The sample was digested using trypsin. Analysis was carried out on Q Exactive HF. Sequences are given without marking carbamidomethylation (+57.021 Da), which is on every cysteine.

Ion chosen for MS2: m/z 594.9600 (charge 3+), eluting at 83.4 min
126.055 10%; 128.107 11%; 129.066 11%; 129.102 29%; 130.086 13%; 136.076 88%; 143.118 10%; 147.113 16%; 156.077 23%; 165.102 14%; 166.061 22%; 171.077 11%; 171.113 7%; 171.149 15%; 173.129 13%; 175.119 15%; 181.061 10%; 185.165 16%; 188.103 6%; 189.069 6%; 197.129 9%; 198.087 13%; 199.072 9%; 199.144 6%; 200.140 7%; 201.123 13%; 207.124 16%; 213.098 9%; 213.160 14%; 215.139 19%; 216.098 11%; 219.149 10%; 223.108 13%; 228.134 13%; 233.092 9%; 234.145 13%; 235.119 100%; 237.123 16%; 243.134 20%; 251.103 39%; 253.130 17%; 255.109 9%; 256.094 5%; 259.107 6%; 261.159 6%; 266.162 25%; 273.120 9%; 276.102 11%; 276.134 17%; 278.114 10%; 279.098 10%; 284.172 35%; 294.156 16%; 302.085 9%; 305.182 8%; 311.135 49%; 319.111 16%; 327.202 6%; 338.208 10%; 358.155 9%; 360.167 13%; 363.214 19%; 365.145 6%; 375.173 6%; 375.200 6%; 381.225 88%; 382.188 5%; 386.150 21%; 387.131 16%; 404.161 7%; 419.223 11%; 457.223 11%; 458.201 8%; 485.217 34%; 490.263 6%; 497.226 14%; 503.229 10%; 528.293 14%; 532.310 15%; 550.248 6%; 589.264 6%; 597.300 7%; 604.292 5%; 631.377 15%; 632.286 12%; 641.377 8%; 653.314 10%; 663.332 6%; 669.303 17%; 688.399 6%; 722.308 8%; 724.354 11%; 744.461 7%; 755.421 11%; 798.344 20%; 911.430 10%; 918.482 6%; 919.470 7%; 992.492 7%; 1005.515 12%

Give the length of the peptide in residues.
15 residues long.

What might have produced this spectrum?
QSGMVFQSYNLFPHK
Est. probability: 99%

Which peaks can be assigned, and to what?
129.102 -> y1-H2O | 130.086 -> y1-NH3 | 136.076 -> immonium Y | 147.113 -> y1 | 188.103 -> a2 | 198.087 -> b2-H2O | 199.072 -> b2-NH3 | 216.098 -> b2 | 255.109 -> b3-H2O | 256.094 -> b3-NH3 | 266.162 -> y2-H2O | 273.120 -> b3 | 276.102 -> internal SGM | 284.172 -> y2 | 363.214 -> y3-H2O | 365.145 -> internal SYN | 375.173 -> internal SGMV | 381.225 -> y3 | 382.188 -> internal FPH | 386.150 -> b4-H2O | 387.131 -> b4-NH3 | 404.161 -> b4 | 485.217 -> b5-H2O | 503.229 -> b5 | 528.293 -> y4 | 632.286 -> b6-H2O | 641.377 -> y5 | 755.421 -> y6 | 918.482 -> y7 | 1005.515 -> y8

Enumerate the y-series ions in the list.
y1, y2, y3, y4, y5, y6, y7 and y8.

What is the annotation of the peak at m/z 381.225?
What appears at m/z 381.225 is y3, namely the last 3 residues (PHK), charge 1+.